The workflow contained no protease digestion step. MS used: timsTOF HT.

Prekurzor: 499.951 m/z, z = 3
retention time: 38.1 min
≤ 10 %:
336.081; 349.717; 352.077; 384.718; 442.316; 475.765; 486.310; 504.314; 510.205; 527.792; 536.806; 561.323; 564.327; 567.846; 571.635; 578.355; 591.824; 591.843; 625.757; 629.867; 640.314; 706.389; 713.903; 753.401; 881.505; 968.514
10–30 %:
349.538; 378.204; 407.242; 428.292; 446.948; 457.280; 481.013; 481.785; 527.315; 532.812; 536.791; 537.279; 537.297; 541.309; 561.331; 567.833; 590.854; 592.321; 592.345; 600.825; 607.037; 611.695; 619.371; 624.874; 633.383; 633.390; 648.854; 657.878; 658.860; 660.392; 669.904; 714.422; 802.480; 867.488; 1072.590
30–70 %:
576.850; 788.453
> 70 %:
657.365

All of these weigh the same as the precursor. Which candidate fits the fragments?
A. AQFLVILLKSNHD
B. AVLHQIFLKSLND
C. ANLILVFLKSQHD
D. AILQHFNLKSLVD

Answer: D (AILQHFNLKSLVD). b and y ions matched to peaks: 1 for A, 1 for B, 1 for C and 8 for D.

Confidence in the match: very high
Peak labels: 527.792 is y9-H2O^2+; 536.791 is y9^2+; 561.323 is y5; 567.833 is b10-H2O^2+; 591.824 is y10-H2O^2+; 600.825 is y10^2+; 633.383 is b11^2+; 648.854 is y11-NH3^2+; 657.365 is y11^2+; 713.903 is y12^2+; 788.453 is y7; 1072.590 is y9